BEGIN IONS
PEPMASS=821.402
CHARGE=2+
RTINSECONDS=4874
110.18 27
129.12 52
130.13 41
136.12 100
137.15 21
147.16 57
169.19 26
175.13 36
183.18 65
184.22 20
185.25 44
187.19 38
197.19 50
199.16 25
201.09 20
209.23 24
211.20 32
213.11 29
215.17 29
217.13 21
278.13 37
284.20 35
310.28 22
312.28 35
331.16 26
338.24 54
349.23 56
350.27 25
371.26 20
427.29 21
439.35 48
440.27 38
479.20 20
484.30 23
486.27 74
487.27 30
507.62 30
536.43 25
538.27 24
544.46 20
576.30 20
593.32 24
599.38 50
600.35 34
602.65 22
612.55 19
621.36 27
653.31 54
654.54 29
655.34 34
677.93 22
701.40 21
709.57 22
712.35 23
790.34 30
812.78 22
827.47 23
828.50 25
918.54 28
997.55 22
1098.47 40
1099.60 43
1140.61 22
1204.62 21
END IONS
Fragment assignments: 147.16 is y(1), 278.13 is y(2), 349.23 is y(3), 486.27 is y(4), 599.38 is y(5), 712.35 is y(6), 827.47 is y(7), 709.57 is y(12)(2+), 338.24 is b(3), 439.35 is b(4), 129.12 is y(1)-H2O, 331.16 is y(3)-H2O, 593.32 is y(10)-H2O(2+), 197.19 is a(2), 310.28 is a(3), 110.18 is imm. H, 487.27 is y(4) M+1
Leading candidate: [-17.0265]-QILTDNM[+15.9949]DILHAMK (prob. 99%)
PTMs: cyclisation to pyroglutamate on the N-terminus and oxidation on M7
Formula: C70H116N18O23S2
Share of listed intensity explained: 32%
Bond coverage: 10 of 13
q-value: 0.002
Observed mass: 1640.789 Da
Residues the ladder does not order: Q1-I2, D5-M7

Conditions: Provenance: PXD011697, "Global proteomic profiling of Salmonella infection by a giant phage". The biological material was derived from Salmonella phage SPN3US. Conditions of this sample: material: cells; medium: M9CA medium with glucose. Enzymatic digestion was performed using trypsin. MS/MS acquired on Orbitrap Fusion Lumos. Fragments were measured at unit resolution, so match them within 0.5 m/z.